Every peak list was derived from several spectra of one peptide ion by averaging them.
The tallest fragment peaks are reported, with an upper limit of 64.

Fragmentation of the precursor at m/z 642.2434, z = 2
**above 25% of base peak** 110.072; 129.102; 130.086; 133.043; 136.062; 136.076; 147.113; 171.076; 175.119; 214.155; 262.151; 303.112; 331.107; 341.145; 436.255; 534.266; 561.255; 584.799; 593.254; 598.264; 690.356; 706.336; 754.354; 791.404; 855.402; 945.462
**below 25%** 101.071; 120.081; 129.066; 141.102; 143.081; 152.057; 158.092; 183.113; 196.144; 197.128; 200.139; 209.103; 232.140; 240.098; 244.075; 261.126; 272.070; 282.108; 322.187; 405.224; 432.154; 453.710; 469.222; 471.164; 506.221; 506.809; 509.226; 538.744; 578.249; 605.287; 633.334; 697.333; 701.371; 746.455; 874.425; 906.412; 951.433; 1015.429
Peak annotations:
175.119 y1+
322.187 y2+
469.222 y3+
598.264 y4+
697.333 y5+
754.354 y6+
855.402 y7+
1015.429 y8+
158.092 y1-NH3+
405.224 y3-CH4SO+
534.266 y4-CH4SO+
633.334 y5-CH4SO+
690.356 y6-CH4SO+
791.404 y7-CH4SO+
951.433 y8-CH4SO+
171.076 b2-H3PO4+
331.107 b3-H3PO4+
432.154 b4-H3PO4+
593.254 prec-H3PO4++
120.081 imm F
133.043 imm C(cam)
Likeliest peptide: S[Phospho]TC[Carbamidomethyl]TGVEM[Oxidation]FR
Probability correct: 55%
Other contenders: ST[Phospho]C[Carbamidomethyl]TGVEM[Oxidation]FR (confidence 45%)

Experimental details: The sample was prepared from Escherichia coli. Fragmentation was done with HCD.